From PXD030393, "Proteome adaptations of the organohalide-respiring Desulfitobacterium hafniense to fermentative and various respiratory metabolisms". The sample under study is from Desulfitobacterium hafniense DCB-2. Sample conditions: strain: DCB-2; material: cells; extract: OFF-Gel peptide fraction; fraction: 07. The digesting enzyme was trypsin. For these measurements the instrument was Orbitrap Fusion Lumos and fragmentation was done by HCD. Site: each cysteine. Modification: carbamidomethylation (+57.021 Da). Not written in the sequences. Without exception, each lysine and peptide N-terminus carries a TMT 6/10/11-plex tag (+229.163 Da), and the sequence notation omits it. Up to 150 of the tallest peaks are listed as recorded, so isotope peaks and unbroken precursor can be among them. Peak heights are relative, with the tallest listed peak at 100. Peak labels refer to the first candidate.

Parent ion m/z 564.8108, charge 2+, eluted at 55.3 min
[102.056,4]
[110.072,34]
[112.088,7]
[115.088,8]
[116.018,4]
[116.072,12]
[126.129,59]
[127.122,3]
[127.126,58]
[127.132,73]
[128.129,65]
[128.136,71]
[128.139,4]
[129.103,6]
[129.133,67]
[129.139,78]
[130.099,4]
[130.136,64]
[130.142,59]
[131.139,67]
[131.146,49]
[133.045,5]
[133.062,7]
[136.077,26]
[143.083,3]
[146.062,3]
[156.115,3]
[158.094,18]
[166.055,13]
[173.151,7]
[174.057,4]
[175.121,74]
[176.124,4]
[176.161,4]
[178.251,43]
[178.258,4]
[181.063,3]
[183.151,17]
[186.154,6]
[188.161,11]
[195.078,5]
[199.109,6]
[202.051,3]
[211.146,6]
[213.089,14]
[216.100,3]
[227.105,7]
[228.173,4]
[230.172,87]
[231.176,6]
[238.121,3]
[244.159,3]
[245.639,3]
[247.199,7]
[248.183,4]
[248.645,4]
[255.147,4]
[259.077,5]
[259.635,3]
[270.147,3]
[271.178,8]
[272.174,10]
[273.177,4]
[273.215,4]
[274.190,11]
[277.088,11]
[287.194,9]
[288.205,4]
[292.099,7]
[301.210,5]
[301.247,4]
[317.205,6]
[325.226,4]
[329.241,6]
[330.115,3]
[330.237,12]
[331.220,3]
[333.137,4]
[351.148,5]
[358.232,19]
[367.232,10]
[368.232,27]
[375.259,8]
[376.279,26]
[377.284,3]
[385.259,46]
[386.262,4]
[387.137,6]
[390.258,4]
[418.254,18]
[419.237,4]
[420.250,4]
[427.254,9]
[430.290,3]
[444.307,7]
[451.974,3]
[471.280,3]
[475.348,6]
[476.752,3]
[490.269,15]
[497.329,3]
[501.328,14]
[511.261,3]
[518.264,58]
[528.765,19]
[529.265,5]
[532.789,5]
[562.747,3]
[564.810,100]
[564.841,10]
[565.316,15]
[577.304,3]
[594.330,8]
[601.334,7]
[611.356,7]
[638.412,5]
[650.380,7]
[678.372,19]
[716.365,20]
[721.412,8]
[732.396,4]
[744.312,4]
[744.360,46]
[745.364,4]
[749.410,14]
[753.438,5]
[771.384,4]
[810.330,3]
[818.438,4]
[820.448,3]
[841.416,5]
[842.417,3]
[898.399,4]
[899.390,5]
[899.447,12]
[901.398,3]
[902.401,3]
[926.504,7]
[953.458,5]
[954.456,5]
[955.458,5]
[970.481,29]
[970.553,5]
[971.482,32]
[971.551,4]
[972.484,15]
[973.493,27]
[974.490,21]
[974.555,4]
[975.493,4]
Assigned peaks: 102.056 (immonium E) | 112.088 (immonium R-NH3) | 126.129 (reporter ion) | 127.122 (reporter ion) | 127.126 (reporter ion) | 127.132 (reporter ion) | 128.129 (reporter ion) | 128.136 (reporter ion) | 128.139 (reporter ion) | 129.133 (reporter ion) | 129.139 (reporter ion) | 130.136 (reporter ion) | 130.142 (reporter ion) | 131.139 (reporter ion) | 131.146 (reporter ion) | 133.045 (immonium C(cam)) | 158.094 (y1-NH3) | 175.121 (y1) | 176.124 (y1 isotope) | 230.172 (whole tag) | 231.176 (whole tag isotope) | 271.178 (y2-NH3) | 287.194 (b1) | 288.205 (y2) | 330.237 (a2) | 358.232 (b2) | 368.232 (y3-NH3) | 385.259 (y3) | 386.262 (y3 isotope) | 387.137 (int. CPE) | 490.269 (a3) | 518.264 (b3) | 564.810 (precursor++) | 565.316 (precursor++ isotope) | 594.330 (y5-NH3) | 611.356 (y5) | 716.365 (a5) | 744.360 (b5) | 745.364 (b5 isotope) | 771.384 (y6) | 841.416 (b6) | 842.417 (b6 isotope)
Likeliest peptide: GACPEPLR - 98%
Mods: only the fixed ones | Calculated monoisotopic mass: 1127.5960 Da | Mass error: +9.8 ppm | Intensity explained: 61% | Bonds covered: 6 of 7 | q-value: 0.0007 | Source protein: lipoate--protein ligase (Dhaf_2894, B8FYJ4) | Neutral mass: 1127.607 Da | Order taken from the database: P4-E5